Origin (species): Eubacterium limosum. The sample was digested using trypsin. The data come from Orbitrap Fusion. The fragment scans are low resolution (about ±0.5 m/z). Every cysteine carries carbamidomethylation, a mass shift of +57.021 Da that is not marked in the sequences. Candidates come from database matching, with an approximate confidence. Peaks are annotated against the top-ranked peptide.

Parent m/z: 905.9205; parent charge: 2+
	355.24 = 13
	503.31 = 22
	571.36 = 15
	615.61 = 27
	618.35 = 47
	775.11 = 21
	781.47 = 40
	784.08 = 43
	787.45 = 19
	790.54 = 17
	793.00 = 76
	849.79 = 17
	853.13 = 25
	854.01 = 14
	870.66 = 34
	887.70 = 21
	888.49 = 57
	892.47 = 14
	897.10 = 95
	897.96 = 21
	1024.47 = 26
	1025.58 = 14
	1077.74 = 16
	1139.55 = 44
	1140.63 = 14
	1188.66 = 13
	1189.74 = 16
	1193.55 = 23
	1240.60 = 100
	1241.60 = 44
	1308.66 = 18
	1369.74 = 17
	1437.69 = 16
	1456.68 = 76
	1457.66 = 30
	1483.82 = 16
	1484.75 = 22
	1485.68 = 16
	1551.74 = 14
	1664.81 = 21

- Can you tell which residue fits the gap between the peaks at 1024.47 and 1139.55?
  The gap equals 115.08 and corresponds to aspartate (D), which has a residue mass of 115.03.

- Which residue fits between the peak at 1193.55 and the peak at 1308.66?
  The observed gap, 115.11, agrees with the residue mass of aspartate (D), 115.03.

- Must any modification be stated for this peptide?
  No modifications to list.

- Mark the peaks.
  {"503.31": "y4", "618.35": "y5", "781.47": "y6", "1024.47": "y8", "1139.55": "y9", "1240.60": "y10", "1369.74": "y11", "1456.68": "y12", "793.00": "y13^2", "849.79": "y14^2", "355.24": "b3", "571.36": "b5", "787.45": "b7", "1193.55": "b10", "1308.66": "b11", "1437.69": "b12", "1551.74": "b13", "1664.81": "b14", "892.47": "y7-NH3", "784.08": "y13-H2O^2", "897.10": "precursor-H2O^2", "1025.58": "y8 M+1", "1140.63": "y9 M+1", "1241.60": "y10 M+1", "1457.66": "y12 M+1"}

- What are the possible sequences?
  ILQSETDDQYDENLK (confidence 99%)

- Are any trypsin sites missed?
  No missed cleavages.

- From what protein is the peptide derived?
  BMP family ABC transporter substrate-binding protein (B2M23_09040, A0AAC9QU54), residues 69 to 83 (not unique: other genes encoding it, 1).

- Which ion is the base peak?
  It is y10 at m/z 1240.60: the last 10 residues (TDDQYDENLK), charge 1+.

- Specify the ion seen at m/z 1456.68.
  At m/z 1456.68 the ion is y12, which denotes the last 12 residues (SETDDQYDENLK), charge 1+.